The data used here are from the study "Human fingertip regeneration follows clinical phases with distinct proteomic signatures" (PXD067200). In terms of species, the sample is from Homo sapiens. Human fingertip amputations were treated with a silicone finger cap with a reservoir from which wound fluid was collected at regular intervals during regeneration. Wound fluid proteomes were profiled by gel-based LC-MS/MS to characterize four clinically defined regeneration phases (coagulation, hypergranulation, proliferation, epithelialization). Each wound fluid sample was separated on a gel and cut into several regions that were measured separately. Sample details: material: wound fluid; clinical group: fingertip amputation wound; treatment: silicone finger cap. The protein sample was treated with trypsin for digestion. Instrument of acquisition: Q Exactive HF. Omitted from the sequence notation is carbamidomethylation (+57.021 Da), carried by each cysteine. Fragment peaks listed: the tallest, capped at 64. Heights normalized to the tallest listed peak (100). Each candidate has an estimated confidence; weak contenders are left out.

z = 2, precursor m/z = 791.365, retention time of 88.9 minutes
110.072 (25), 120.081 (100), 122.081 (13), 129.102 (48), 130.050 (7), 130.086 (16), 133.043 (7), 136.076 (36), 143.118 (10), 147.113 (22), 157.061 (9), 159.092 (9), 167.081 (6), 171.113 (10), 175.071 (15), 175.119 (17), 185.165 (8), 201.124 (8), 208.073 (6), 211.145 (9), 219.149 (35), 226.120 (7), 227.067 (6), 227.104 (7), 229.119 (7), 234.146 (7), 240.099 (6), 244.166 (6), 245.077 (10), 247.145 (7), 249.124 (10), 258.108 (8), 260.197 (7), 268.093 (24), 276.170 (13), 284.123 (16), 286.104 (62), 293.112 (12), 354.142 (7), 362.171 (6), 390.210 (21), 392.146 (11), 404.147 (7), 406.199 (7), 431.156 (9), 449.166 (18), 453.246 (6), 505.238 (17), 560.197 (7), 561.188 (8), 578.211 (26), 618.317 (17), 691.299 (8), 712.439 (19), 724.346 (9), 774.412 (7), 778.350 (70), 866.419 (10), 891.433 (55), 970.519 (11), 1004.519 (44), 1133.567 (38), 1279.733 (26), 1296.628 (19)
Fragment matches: a_1 = 130.050 | imm(C(cam)) = 133.043 | imm(Y) = 136.076 | y_1 = 175.119 | internal LD-CO = 201.124 | internal LD = 229.119 | a_2 = 258.108 | b_2-H2O = 268.093 | y_2 = 276.170 | b_2 = 286.104 | internal YE = 293.112 | y_3 = 390.210 | internal YEL = 406.199 | b_3-H2O = 431.156 | b_3 = 449.166 | y_4 = 505.238 | b_4-H2O = 560.197 | b_4-NH3 = 561.188 | b_4 = 578.211 | y_5 = 618.317 | b_5 = 691.299 | y_6 = 778.350 | y_7 = 891.433 | y_8 = 1004.519 | y_9 = 1133.567 | y_10 = 1296.628
Possible sequences:
- [+42.0106]-DQYELLCLDNTR 65%
- none of these 35%
Observed mass: 1580.715 Da